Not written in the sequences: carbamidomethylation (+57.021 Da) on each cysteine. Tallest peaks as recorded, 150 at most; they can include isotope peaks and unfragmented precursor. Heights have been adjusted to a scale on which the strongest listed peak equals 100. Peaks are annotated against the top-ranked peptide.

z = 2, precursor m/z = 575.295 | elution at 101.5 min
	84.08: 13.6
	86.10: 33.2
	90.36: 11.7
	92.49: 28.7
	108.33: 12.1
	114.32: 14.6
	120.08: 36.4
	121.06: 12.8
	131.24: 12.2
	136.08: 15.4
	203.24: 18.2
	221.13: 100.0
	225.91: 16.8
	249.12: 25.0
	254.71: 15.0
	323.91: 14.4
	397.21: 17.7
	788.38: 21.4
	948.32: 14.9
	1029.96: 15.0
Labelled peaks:
y3	397.21
y6	788.38
b2	249.12
a2	221.13
K-NH3 immonium	84.08
L/I immonium	86.10
F immonium	120.08
Y immonium	136.08
Hits: {"TFLLDYYSK": "fairly high"}
Modified residues: none | Monoisotopic mass: 1148.5754 Da | Matched intensity: 58% | Bond coverage: 3 of 8 | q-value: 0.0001 | Protein: Sorting nexin (SNX5, A0A671YP77) | Protein positions: 216-224

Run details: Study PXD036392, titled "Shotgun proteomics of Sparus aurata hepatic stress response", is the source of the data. The sample was obtained from Sparus aurata. enzyme=trypsin. Acquisition instrument: Q Exactive.